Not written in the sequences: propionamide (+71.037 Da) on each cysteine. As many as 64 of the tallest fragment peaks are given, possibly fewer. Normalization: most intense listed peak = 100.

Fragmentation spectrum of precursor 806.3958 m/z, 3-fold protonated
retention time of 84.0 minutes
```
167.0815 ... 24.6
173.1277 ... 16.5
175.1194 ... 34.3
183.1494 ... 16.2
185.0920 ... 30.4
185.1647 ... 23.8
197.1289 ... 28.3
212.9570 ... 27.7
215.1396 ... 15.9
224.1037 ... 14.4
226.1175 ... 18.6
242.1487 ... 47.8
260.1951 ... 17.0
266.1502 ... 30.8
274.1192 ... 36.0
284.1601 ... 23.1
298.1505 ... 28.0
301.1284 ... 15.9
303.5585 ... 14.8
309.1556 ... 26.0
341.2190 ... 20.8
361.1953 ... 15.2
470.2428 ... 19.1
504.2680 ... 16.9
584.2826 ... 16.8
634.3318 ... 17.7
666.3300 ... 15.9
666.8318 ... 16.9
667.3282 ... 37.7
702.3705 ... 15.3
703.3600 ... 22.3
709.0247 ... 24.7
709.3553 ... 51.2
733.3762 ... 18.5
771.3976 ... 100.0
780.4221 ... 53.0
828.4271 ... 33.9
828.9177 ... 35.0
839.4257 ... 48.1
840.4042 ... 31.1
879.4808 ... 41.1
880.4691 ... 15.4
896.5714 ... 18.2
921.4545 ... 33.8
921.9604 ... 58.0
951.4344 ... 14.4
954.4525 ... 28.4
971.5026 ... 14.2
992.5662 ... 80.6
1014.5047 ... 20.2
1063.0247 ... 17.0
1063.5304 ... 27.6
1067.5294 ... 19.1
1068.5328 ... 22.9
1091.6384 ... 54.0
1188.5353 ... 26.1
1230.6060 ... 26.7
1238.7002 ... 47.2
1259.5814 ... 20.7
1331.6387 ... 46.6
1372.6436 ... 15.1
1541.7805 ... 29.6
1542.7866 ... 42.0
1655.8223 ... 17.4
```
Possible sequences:
* GSFPSVWN(deam)PITYLDHNNLWR: 0.60
* GSFPSVWNPITYLDHNNLWR selected as M+1: 0.30
Observed mass: 2416.166 Da
Annotation (first sequence):
```
167.0815 ... 24.6 "?"
173.1277 ... 16.5 "?"
175.1194 ... 34.3 "y1"
183.1494 ... 16.2 "?"
185.0920 ... 30.4 "?"
185.1647 ... 23.8 "?"
197.1289 ... 28.3 "?"
212.9570 ... 27.7 "?"
215.1396 ... 15.9 "?"
224.1037 ... 14.4 "?"
226.1175 ... 18.6 "?"
242.1487 ... 47.8 "?"
260.1951 ... 17.0 "?"
266.1502 ... 30.8 "int. PSV-H2O"
274.1192 ... 36.0 "b3-H2O"
284.1601 ... 23.1 "int. PSV"
298.1505 ... 28.0 "?"
301.1284 ... 15.9 "?"
303.5585 ... 14.8 "?"
309.1556 ... 26.0 "?"
341.2190 ... 20.8 "?"
361.1953 ... 15.2 "y2"
470.2428 ... 19.1 "int. PSVW"
504.2680 ... 16.9 "?"
584.2826 ... 16.8 "?"
634.3318 ... 17.7 "?"
666.3300 ... 15.9 "y10^2"
666.8318 ... 16.9 "y10^2+i"
667.3282 ... 37.7 "?"
702.3705 ... 15.3 "y5"
703.3600 ... 22.3 "?"
709.0247 ... 24.7 "?"
709.3553 ... 51.2 "y17^3"
733.3762 ... 18.5 "?"
771.3976 ... 100.0 "y12^2"
780.4221 ... 53.0 "?"
828.4271 ... 33.9 "?"
828.9177 ... 35.0 "y13^2"
839.4257 ... 48.1 "y6"
840.4042 ... 31.1 "?"
879.4808 ... 41.1 "?"
880.4691 ... 15.4 "?"
896.5714 ... 18.2 "?"
921.4545 ... 33.8 "?"
921.9604 ... 58.0 "y14^2"
951.4344 ... 14.4 "?"
954.4525 ... 28.4 "y7"
971.5026 ... 14.2 "y15^2"
992.5662 ... 80.6 "?"
1014.5047 ... 20.2 "?"
1063.0247 ... 17.0 "?"
1063.5304 ... 27.6 "y17^2"
1067.5294 ... 19.1 "y8"
1068.5328 ... 22.9 "b10-H2O"
1091.6384 ... 54.0 "?"
1188.5353 ... 26.1 "?"
1230.6060 ... 26.7 "y9"
1238.7002 ... 47.2 "?"
1259.5814 ... 20.7 "?"
1331.6387 ... 46.6 "y10"
1372.6436 ... 15.1 "?"
1541.7805 ... 29.6 "y12"
1542.7866 ... 42.0 "y12+i"
1655.8223 ... 17.4 "?"
```

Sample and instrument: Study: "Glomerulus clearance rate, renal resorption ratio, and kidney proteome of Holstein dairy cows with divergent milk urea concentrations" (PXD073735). This one is from Bos taurus. Enzymatic digestion was performed using trypsin. These spectra were measured on Q Exactive HF.